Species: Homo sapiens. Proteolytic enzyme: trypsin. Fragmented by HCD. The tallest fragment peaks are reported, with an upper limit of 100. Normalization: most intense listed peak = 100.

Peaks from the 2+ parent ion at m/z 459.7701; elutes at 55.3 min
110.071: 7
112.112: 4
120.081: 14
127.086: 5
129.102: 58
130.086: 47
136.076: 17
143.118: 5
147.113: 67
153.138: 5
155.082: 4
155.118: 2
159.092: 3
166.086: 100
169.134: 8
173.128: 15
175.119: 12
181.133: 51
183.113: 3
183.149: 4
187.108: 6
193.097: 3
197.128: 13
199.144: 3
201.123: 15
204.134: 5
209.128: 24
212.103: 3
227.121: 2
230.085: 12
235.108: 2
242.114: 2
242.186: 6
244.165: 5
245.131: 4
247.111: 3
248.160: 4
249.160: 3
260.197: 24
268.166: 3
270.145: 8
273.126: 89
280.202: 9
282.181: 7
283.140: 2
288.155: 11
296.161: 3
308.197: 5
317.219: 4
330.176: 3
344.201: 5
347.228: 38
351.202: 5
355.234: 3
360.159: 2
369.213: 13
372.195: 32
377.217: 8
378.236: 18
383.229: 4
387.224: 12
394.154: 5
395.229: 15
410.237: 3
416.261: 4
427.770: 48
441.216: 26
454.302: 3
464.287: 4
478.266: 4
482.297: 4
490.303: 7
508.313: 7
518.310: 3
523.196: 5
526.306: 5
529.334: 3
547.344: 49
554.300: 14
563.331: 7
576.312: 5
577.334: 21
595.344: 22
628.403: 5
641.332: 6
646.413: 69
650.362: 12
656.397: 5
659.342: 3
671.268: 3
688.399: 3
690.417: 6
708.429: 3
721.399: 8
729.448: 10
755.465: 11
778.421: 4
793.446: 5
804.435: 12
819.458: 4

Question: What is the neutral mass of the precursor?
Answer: The m/z less the proton mass (1.00728), all multiplied by 2, is 917.526 Da.

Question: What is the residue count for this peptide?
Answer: A total of 8 residues.

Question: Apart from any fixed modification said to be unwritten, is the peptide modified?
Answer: Yes: acetylation on the N-terminus.

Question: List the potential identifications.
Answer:
1. [+42.0106]-VMVSISLK | 99%

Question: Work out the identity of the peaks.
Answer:
- b2, 273.126
- y6, 646.413
- y1, 147.113
- y1-H2O, 129.102
- y5, 547.344
- y1-NH3, 130.086
- y3, 347.228
- b3, 372.195
- b4-H2O, 441.216
- y2, 260.197
- b5-H2O, 554.300
- internal VSIS, 387.224
- internal SIS, 288.155
- internal SIS-H2O, 270.145
- y2-H2O, 242.186
- b6-H2O, 641.332
- y6-H2O, 628.403
- a3, 344.201
- a2, 245.131
- b6, 659.342
- y5-H2O, 529.334

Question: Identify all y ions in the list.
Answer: y1, y2, y3, y5 and y6.

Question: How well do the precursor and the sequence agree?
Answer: Compared with the calculated m/z (459.7701), the error amounts to +0.1 ppm.

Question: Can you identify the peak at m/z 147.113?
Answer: Ion: y1. m/z: 147.113. Corresponds to the last residue (K), charge 1+.

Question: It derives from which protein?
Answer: Actin-related protein 2/3 complex subunit 2 (ARPC2, O15144), residues 55 to 62.